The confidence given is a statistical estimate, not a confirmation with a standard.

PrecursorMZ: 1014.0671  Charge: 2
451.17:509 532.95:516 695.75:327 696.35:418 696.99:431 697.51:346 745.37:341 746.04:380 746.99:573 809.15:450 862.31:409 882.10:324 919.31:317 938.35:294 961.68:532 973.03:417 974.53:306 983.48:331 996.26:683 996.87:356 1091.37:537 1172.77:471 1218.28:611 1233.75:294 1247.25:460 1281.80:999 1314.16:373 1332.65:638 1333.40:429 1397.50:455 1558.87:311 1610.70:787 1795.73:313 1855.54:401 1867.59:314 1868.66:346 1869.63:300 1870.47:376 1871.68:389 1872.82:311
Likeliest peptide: [TMTpro]-IN[Deamidated]VNTENQISSAK[TMTpro]
How sure: doubtful, 25%
Lower-ranked matches: [TMTpro]-INVN[Deamidated]TENQISSAK[TMTpro] (doubtful, 20%); [TMTpro]-INVNTENQ[Deamidated]ISSAK[TMTpro] (doubtful, 10%); anything else (tentative, 45%)
The fragments leave the site open.
Neutral mass: 2026.120 Da
Identified fragments for the leading candidate:
451.17:509 [y1+] 532.95:516 [b2+] 695.75:327 [unassigned] 696.35:418 [y4+] 696.99:431 [unassigned] 697.51:346 [unassigned] 745.37:341 [unassigned] 746.04:380 [b4+] 746.99:573 [unassigned] 809.15:450 [y5+] 862.31:409 [unassigned] 882.10:324 [unassigned] 919.31:317 [unassigned] 938.35:294 [unassigned] 961.68:532 [unassigned] 973.03:417 [unassigned] 974.53:306 [unassigned] 983.48:331 [unassigned] 996.26:683 [unassigned] 996.87:356 [unassigned] 1091.37:537 [unassigned] 1172.77:471 [unassigned] 1218.28:611 [b8+] 1233.75:294 [unassigned] 1247.25:460 [unassigned] 1281.80:999 [unassigned] 1314.16:373 [unassigned] 1332.65:638 [unassigned] 1333.40:429 [unassigned] 1397.50:455 [unassigned] 1558.87:311 [unassigned] 1610.70:787 [unassigned] 1795.73:313 [unassigned] 1855.54:401 [unassigned] 1867.59:314 [unassigned] 1868.66:346 [unassigned] 1869.63:300 [unassigned] 1870.47:376 [unassigned] 1871.68:389 [unassigned] 1872.82:311 [unassigned]

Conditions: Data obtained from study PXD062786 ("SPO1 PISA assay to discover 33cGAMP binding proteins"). The sample was obtained from Bacillus phage SPO1. The study asks which proteins in Bacillus phage SPO1-infected cell lysate bind the bacterial immune signal 3′3′-cGAMP, as part of discovering the anti-CBASS protein Acb4. Lysates were incubated with buffer, 3′3′-cGAMP or 3′3′-cGG, heated across a temperature gradient, and the soluble proteins were compared by TMT-multiplexed proteome integral solubility alteration (PISA) proteomics. Conditions of this sample: material: phage-infected cell lysate; extract: soluble protein after heat treatment (PISA); multiplexed conditions: buffer control, 3′3′-cGAMP 200 µM, 3′3′-cGG 200 µM; heat gradient 48–58 °C. Proteolysis was carried out with trypsin. For these measurements the instrument was Orbitrap Eclipse and fragmentation was done by CID. Low-resolution MS/MS; allow 0.5 m/z on fragment masses.